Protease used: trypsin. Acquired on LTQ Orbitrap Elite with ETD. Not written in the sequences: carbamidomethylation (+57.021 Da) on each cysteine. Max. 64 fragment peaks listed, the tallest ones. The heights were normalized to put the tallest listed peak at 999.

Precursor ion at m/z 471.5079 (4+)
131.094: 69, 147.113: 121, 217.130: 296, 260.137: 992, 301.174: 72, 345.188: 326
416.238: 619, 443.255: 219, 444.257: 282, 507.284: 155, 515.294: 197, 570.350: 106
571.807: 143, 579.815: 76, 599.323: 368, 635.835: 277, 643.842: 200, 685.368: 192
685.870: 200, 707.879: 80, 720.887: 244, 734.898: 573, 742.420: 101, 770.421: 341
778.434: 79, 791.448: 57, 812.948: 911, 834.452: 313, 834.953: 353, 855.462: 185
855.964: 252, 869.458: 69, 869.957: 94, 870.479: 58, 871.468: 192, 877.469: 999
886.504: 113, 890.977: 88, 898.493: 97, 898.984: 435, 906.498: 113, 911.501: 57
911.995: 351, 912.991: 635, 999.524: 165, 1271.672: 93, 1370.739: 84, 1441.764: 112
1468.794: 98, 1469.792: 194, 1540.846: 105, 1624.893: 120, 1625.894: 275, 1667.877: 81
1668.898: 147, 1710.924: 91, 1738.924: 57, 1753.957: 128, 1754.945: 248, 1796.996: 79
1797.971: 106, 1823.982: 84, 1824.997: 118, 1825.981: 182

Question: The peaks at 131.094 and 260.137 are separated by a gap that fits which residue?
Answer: The distance between the peaks is 129.043, which fits the residue mass of glutamate (E), 129.043.

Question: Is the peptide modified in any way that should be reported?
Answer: None to report.

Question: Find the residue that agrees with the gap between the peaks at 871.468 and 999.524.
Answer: gap=128.056; residue=glutamine (Q); residue mass=128.059

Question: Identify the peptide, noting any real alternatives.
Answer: AQQVAVQEQEIARREK
P(correct): 99%

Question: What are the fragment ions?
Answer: 147.113 y1, 131.094 z1, 260.137 z2, 416.238 z3, 443.255 z7^2+, 507.284 z8^2+, 571.807 z9^2+, 635.835 z10^2+, 685.368 z11^2+, 720.887 z12^2+, 770.421 z13^2+, 834.452 z14^2+, 599.323 z15^3+, 217.130 c2, 345.188 c3, 444.257 c4, 515.294 c5, 742.420 c7, 871.468 c8, 999.524 c9, 1468.794 c13, 734.898 c13^2+, 1624.893 c14, 812.948 c14^2+, 877.469 c15^2+, 1271.672 z10+H, 1370.739 z11+H, 1540.846 z13+H, 1668.898 z14+H, 685.870 z11^2+ M+1, 834.953 z14^2+ M+1